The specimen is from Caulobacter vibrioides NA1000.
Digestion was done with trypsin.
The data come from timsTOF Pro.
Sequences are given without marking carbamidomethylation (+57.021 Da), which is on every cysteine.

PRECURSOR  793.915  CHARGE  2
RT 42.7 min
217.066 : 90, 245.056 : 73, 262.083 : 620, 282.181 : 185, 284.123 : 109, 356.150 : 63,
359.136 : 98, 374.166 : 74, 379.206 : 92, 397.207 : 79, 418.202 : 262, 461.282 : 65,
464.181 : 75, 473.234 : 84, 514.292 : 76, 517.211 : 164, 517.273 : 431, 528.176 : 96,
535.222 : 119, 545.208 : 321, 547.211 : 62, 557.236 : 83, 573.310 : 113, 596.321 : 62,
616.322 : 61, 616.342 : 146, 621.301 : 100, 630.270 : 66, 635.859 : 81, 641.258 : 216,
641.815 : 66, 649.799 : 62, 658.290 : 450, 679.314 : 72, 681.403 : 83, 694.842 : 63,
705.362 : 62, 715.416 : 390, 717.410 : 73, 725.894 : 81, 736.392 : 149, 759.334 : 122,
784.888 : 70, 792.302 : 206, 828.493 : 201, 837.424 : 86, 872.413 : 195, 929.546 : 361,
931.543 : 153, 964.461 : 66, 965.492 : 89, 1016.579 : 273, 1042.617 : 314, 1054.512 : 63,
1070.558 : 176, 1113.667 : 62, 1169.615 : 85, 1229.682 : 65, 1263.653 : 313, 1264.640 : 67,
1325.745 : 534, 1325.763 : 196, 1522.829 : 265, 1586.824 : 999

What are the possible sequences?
{"M[Oxidation]NPDAITLVVVADGR": "99%"}

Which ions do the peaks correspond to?
418.202 = y4 | 517.273 = y5 | 616.342 = y6 | 715.416 = y7 | 828.493 = y8 | 929.546 = y9 | 1042.617 = y10 | 1113.667 = y11 | 1325.745 = y13 | 262.083 = b2 | 359.136 = b3 | 545.208 = b5 | 658.290 = b6 | 759.334 = b7 | 872.413 = b8 | 1070.558 = b10 | 1169.615 = b11 | 245.056 = b2-NH3 | 528.176 = b5-NH3 | 641.258 = b6-NH3 | 517.211 = a5 | 1586.824 = p | 284.123 = int. PDA | 397.207 = int. PDAI

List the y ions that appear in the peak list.
y4, y5, y6, y7, y8, y9, y10, y11 and y13.

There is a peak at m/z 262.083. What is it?
m/z 262.083: b2, the first 2 residues (MN), charge 1+.

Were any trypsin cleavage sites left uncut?
Missed sites: 0.

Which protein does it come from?
Host cell attachment protein (CCNA_02604, A0A0H3CAZ2), residues 1 to 15.